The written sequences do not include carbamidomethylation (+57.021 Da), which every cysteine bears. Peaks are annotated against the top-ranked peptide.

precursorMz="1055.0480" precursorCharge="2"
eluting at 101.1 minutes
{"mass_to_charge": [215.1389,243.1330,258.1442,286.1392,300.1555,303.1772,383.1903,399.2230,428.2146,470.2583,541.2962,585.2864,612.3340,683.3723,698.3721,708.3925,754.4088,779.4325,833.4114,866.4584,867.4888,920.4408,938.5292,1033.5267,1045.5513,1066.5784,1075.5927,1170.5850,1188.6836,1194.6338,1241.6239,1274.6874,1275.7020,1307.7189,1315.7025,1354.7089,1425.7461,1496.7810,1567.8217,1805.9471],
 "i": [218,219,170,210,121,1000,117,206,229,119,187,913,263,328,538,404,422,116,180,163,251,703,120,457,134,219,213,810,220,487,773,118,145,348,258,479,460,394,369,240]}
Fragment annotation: 303.1772 y(2) | 1170.5850 y(11) | 1241.6239 y(12) | 920.4408 y(9) | 1354.7089 y(13) | 1425.7461 y(14) | 1033.5267 y(10) | 754.4088 b(9) | 1496.7810 y(15) | 1567.8217 y(16) | 683.3723 b(8) | 612.3340 b(7) | 867.4888 b(10) | 1805.9471 b(20) | 428.2146 b(5) | 1188.6836 b(13) | 1075.5927 b(12) | 541.2962 b(6) | 833.4114 y(8) | 258.1442 ISG internal | 1275.7020 b(14) | 1045.5513 precursor-H2O(2+) | 300.1555 AVE internal | 938.5292 b(11)
Assignment: GAVEALAAALAHISGATSVDQR isolated at M+1 - 0.90
PTMs: none
Theoretical neutral mass: 2107.1022 Da
Backbone bonds with an ion: 11 of 21
Measured neutral mass: 2108.081 Da (M+1 peak)
Stretches of unproven order: G1-A5, G15-D20, Q21-R22

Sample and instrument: Source organism: Homo sapiens. Conditions of this sample: strain: NB4; material: cells; medium: RPMI-1640; method: label-free nanoLC-MS/MS, Q Exactive, Top10 HCD. For digestion, trypsin was used. The peptide ions were fragmented by HCD.